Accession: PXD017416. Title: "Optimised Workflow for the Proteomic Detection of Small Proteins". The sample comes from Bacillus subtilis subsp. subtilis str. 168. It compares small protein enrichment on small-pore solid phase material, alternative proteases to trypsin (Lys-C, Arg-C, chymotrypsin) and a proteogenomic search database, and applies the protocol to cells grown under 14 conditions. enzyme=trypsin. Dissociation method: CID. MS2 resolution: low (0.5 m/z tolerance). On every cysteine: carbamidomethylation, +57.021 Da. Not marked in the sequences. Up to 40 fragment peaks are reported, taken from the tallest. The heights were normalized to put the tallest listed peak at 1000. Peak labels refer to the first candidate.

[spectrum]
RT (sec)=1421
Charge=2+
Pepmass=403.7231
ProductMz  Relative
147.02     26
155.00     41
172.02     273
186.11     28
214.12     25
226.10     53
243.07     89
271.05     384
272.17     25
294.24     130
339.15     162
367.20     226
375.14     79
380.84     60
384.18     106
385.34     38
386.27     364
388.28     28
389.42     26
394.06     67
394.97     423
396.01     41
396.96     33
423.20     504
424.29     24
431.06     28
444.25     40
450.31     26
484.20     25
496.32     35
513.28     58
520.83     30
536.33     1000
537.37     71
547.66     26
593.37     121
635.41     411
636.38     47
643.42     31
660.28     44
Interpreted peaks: 147.02 is y1; 294.24 is y2; 423.20 is y3; 536.33 is y4; 635.41 is y5; 172.02 is b2; 271.05 is b3; 384.18 is b4; 513.28 is b5; 660.28 is b6; 155.00 is b2-NH3; 367.20 is b4-NH3; 496.32 is b5-NH3; 243.07 is a3; 394.97 is p-H2O++; 385.34 is b4 isotope; 424.29 is y3 isotope; 537.37 is y4 isotope; 636.38 is y5 isotope
Potential peptides: {"GNVIEFK": 0.99}
PTMs: none
Calculated mass: 805.4334 Da
Precursor error: -2.2 ppm
Share of listed intensity explained: 75%
Cleavages seen: 5 of 6
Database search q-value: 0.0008
Protein match: Uncharacterized protein YkvS (ykvS, O31684)
Residues: 7-13
Protein's organism: Bacillus subtilis
Measured neutral mass: 805.432 Da
Peptide ends: one end was not made by the enzyme
Order not shown by the fragments: G1-N2